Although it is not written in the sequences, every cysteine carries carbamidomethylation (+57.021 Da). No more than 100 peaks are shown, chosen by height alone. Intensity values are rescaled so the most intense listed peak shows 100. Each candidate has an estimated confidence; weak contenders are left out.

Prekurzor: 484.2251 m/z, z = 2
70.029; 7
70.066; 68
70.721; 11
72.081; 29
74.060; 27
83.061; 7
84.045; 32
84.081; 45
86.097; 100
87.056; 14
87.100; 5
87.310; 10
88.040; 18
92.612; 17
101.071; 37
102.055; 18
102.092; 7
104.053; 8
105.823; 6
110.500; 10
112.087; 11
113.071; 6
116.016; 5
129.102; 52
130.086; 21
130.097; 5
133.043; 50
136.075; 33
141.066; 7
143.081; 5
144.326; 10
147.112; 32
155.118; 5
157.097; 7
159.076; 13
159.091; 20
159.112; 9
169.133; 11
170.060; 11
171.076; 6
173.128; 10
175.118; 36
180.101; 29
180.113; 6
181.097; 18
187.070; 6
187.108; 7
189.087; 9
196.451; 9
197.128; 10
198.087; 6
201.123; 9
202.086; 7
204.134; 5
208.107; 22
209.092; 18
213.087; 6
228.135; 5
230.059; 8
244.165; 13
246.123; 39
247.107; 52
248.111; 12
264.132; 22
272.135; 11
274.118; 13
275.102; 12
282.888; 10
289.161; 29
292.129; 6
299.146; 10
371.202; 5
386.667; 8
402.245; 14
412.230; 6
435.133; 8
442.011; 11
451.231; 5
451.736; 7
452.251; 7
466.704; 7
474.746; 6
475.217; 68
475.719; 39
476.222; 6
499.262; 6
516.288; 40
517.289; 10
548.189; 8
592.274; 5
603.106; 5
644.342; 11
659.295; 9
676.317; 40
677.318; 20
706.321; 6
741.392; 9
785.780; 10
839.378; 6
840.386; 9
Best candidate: QYCNINR
Chance of being right: 0.99
PTMs: only the fixed ones
Explained intensity: 42%
From protein: Zgc:136872 (LOC115565930, A0A671WMB8)
Residues: 76-82
Observed mass: 966.436 Da
Residues whose order the peaks leave open: none
Interpreted peaks: imm Q-NH3 84.045 | imm L/I 86.097 | imm N 87.056 | imm L/I iso1 87.100 | a1 101.071 | imm R-NH3 112.087 | imm C(cam) 133.043 | imm Y 136.075 | y1 175.118 | a2 264.132 | y2-NH3 272.135 | b2-H2O 274.118 | b2-NH3 275.102 | y2 289.161 | b2 292.129 | y3 402.245 | b3-NH3 435.133 | parent-H2O 2+ 475.217 | parent-H2O 2+ iso1 475.719 | parent-H2O 2+ iso2 476.222 | y4-NH3 499.262 | y4 516.288 | y4 iso1 517.289 | b4-H2O 548.189 | y5-NH3 659.295 | y5 676.317 | y5 iso1 677.318 | y6 839.378

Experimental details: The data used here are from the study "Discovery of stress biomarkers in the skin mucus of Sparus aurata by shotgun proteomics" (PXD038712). Organism(s): Sparus aurata. Protease used: trypsin. Measurements were performed with Q Exactive as the instrument.